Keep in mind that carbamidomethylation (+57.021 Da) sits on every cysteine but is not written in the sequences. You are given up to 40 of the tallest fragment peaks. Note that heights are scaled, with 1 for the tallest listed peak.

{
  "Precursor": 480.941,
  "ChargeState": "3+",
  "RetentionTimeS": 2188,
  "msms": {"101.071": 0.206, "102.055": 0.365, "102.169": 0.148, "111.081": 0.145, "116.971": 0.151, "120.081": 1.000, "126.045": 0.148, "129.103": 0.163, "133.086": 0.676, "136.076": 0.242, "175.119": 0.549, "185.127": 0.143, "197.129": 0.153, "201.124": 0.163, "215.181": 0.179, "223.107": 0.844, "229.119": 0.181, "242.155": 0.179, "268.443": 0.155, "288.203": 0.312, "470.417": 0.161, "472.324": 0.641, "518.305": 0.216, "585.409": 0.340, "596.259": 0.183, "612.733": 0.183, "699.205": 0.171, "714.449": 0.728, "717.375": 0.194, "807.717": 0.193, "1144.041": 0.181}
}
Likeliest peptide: EIQNEIELALIR (prob. 90%)
Theoretical neutral mass: 1439.7984 Da
Explained intensity: 34%
From protein: Acetyl-coenzyme A carboxylase carboxyl transferase subunit alpha (accA, O25283)
Organism: Helicobacter pylori
Stretches of unproven order: E1-I6, A9-L10
Labelled peaks: y1+ at 175.119; y2+ at 288.203; y4+ at 472.324; y5+ at 585.409; y6+ at 714.449; a1+ at 102.055; immonium Q at 101.071

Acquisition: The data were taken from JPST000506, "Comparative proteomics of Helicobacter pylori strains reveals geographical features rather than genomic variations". Digestion was done with trypsin.